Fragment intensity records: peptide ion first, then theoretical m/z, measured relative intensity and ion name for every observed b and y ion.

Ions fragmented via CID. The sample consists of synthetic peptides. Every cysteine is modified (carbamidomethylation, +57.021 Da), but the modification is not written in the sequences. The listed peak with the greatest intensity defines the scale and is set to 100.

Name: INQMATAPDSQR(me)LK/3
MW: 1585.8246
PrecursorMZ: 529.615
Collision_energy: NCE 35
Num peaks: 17
215.660 4 y3 2+
228.134 15 b2
323.206 6 y5 2+
356.193 12 b3
429.246 12 y7 2+
464.764 13 y8 2+
487.233 7 b4
550.807 65 y10 2+
558.372 3 y4
616.327 59 y11 2+
645.404 2 y5
659.318 3 b6
680.356 100 y12 2+
720.867 4 b13 2+
730.355 1 b7
737.378 55 y13 2+
942.435 1 b9

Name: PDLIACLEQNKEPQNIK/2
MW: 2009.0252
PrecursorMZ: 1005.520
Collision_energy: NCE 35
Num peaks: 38
326.171 5 b3
374.240 6 y3
439.255 6 b4
485.769 3 y8 2+
510.292 8 b5
599.351 86 y5
614.320 2 y10 2+
670.323 7 b6
670.862 2 y11 2+
706.348 2 b12 2+
728.394 19 y6
750.877 5 y12 2+
754.874 2 b13 2+
783.407 8 b7
786.396 19 y13 2+
818.904 4 b14 2+
842.938 12 y14 2+
856.489 16 y7
875.925 19 b15 2+
899.480 51 y15 2+
912.450 19 b8
932.467 35 b16 2+
956.993 8 y16 2+
970.532 23 y8
1040.508 11 b9
1098.590 16 y9
1154.551 13 b10
1227.633 24 y10
1282.646 23 b11
1340.717 21 y11
1411.689 100 b12
1500.748 23 y12
1508.741 3 b13
1571.785 25 y13
1636.800 8 b14
1684.869 1 y14
1750.843 5 b15
1863.927 2 b16

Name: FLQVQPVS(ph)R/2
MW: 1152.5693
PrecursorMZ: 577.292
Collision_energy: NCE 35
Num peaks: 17
175.119 3 y1
261.160 12 b2
342.117 8 y2
389.218 59 b3
441.186 11 y3
447.216 22 y7 2+
488.287 45 b4
503.758 6 y8 2+
538.238 100 y4
616.345 56 b5
666.297 11 y5
713.398 2 b6
765.365 34 y6
812.466 8 b7
893.424 3 y7
979.465 1 b8
1006.508 2 y8

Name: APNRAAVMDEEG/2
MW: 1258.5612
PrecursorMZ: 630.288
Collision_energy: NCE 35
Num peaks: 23
205.082 4 y2
334.124 4 y3
340.696 1 b7 2+
406.216 2 b8 2+
439.241 4 b4
449.151 12 y4
463.729 12 b9 2+
510.278 8 b5
528.251 28 b10 2+
546.243 5 y10 2+
580.192 33 y5
581.315 37 b6
592.772 100 b11 2+
594.769 11 y11 2+
679.260 16 y6
680.384 78 b7
750.297 4 y7
811.424 52 b8
821.335 3 y8
926.451 24 b9
977.436 1 y9
1055.494 20 b10
1091.479 2 y10

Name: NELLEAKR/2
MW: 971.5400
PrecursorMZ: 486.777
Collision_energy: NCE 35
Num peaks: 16
175.119 9 y1
244.093 42 b2
303.214 5 y2
308.692 2 y5 2+
357.177 63 b3
365.235 36 y6 2+
374.251 26 y3
429.756 19 y7 2+
470.261 17 b4
503.294 58 y4
599.304 6 b5
616.378 100 y5
670.341 4 b6
729.462 95 y6
798.436 1 b7
858.504 2 y7

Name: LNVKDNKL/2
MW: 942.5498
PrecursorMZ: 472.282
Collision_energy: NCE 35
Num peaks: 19
228.134 48 b2
245.137 1 y4 2+
260.197 5 y2
285.666 3 b5 2+
309.184 2 y5 2+
327.203 13 b3
342.687 3 b6 2+
358.719 12 y6 2+
374.240 54 y3
406.735 39 b7 2+
415.740 100 y7 2+
455.298 49 b4
489.267 12 y4
570.325 76 b5
617.362 28 y5
684.367 9 b6
716.430 35 y6
812.462 8 b7
830.473 7 y7

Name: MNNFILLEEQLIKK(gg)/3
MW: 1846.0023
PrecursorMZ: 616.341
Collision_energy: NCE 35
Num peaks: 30
195.129 1 y2 2+
246.091 13 b2
261.156 13 y1
308.213 5 y4 2+
360.134 6 b3
372.242 12 y5 2+
389.251 44 y2
436.764 14 y6 2+
501.285 19 y7 2+
502.335 71 y3
507.202 18 b4
557.827 84 y8 2+
620.286 4 b5
670.911 40 y10 2+
733.370 21 b6
743.477 25 y5
744.445 40 y11 2+
793.934 17 b13 2+
801.467 71 y12 2+
846.454 16 b7
858.488 100 y13 2+
872.520 19 y6
975.497 9 b8
1001.563 13 y7
1104.539 2 b9
1114.647 3 y8
1227.731 2 y9
1232.598 8 b10
1345.682 4 b11
1458.766 1 b12

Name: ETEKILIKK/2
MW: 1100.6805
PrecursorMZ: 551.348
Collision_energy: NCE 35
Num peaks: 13
275.208 50 y2
371.781 17 y6 2+
388.292 33 y3
478.295 50 b8 2+
486.826 67 y8 2+
501.376 67 y4
601.319 17 b5
614.460 67 y5
714.403 17 b6
742.555 33 y6
827.487 83 b7
871.598 17 y7
955.582 100 b8

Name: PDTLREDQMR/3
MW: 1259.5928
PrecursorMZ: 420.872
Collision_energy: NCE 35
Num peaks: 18
175.119 7 y1
213.087 10 b2
292.164 2 b5 2+
306.159 2 y2
314.135 2 b3
339.647 1 y5 2+
356.685 1 b6 2+
414.198 3 b7 2+
434.218 15 y3
474.240 13 y7 2+
478.228 3 b8 2+
524.764 77 y8 2+
543.748 2 b9 2+
549.245 2 y4
582.277 100 y9 2+
583.320 85 b5
678.288 1 y5
712.362 1 b6

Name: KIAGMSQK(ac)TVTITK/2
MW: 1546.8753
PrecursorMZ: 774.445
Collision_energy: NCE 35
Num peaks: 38
242.186 9 b2
248.160 18 y2
313.223 4 b3
358.692 2 b7 2+
361.245 12 y3
370.245 9 b4
416.761 2 y7 2+
443.744 4 b8 2+
462.292 46 y4
480.790 1 y8 2+
494.268 6 b9 2+
501.285 16 b5
524.306 6 y9 2+
543.802 7 b10 2+
561.361 24 y5
588.317 12 b6
589.826 4 y10 2+
594.326 10 b11 2+
618.337 8 y11 2+
650.868 9 b12 2+
653.855 12 y12 2+
662.408 35 y6
701.392 17 b13 2+
710.397 40 y13 2+
716.376 8 b7
832.514 15 y7
886.482 22 b8
960.572 19 y8
987.529 15 b9
1047.604 85 y9
1086.598 46 b10
1178.645 21 y10
1187.645 20 b11
1235.666 52 y11
1300.729 50 b12
1306.703 100 y12
1401.777 22 b13
1419.788 28 y13

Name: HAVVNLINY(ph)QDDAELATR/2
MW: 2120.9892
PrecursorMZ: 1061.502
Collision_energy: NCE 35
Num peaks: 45
308.172 6 b3
347.204 8 y3
407.240 19 b4
460.288 28 y4
521.283 12 b5
552.766 2 b9 2+
589.330 17 y5
616.795 4 b10 2+
631.258 2 y10 2+
634.367 38 b6
660.367 70 y6
688.280 2 y11 2+
731.822 4 b12 2+
744.822 3 y12 2+
747.451 44 b7
767.340 1 b13 2+
775.394 51 y7
801.364 2 y13 2+
858.385 5 y14 2+
861.494 18 b8
888.404 2 b15 2+
890.421 22 y8
907.920 3 y15 2+
923.922 2 b16 2+
957.454 12 y16 2+
974.446 5 b17 2+
992.972 4 y17 2+
1018.480 31 y9
1104.524 20 b9
1232.582 11 b10
1261.510 33 y10
1347.609 23 b11
1375.553 100 y11
1462.636 34 b12
1488.637 70 y12
1533.673 8 b13
1601.721 33 y13
1662.716 19 b14
1715.764 42 y14
1775.800 15 b15
1814.832 41 y15
1846.837 7 b16
1913.900 20 y16
1947.885 1 b17
1984.938 2 y17